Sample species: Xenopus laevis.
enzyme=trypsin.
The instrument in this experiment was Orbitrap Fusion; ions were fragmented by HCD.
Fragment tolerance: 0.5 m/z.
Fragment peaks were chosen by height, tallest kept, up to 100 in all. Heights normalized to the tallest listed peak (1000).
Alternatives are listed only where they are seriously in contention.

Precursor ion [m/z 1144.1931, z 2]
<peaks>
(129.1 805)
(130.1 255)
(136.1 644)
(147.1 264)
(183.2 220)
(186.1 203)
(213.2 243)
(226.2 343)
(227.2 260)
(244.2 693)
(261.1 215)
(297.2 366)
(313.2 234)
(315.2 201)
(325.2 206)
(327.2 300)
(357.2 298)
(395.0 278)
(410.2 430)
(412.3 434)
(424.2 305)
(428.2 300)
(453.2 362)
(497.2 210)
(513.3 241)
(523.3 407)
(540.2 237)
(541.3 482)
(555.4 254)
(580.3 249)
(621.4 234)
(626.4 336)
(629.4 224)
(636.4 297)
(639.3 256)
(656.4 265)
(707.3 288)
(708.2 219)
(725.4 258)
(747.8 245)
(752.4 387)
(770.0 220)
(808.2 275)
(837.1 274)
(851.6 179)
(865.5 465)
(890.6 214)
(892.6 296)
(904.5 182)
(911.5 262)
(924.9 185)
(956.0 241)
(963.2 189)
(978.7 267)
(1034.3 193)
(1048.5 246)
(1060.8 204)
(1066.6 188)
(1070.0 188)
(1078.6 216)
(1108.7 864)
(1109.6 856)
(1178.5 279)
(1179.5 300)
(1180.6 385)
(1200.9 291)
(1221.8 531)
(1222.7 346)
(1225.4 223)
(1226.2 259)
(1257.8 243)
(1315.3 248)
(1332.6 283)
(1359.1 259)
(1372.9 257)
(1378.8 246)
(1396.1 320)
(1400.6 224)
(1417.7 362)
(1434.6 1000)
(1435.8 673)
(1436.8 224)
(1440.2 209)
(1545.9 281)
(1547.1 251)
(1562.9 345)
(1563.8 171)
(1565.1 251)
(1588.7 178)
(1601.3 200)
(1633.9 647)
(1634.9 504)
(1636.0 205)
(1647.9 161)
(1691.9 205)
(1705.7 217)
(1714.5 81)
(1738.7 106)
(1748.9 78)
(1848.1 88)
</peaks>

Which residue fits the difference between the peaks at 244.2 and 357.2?
For a gap of 113.0, the match is leucine or isoleucine (L/I), with residue mass 113.1.

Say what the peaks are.
147.1	y1 +K
244.2	y2 +P
357.2	y3 +L
656.4	y6 +SVL
1108.7	y10
1221.8	y11 +L
1434.6	y14 +GGV
1562.9	y15 +Q
1633.9	y16 +A
1848.1	y18 +TI
541.3	b6
725.4	b8 +IA
1066.6	b12
129.1	y1-18
226.2	y2-18
1545.9	y15-17
523.3	b6-18
636.4	b7-18
313.2	a4
513.3	a6
626.4	a7
1222.7	y11 M+1
1435.8	y14 M+1
1547.1	y15-17 M+1
1563.8	y15 M+1
1634.9	y16 M+1

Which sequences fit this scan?
LLGGVTIAQGGVLPNIQSVLLPK
Confidence in the match: very strong, 99%

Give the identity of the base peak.
m/z 1434.6 = y14; the last 14 residues (GGVLPNIQSVLLPK), charge 1+.

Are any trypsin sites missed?
No, none.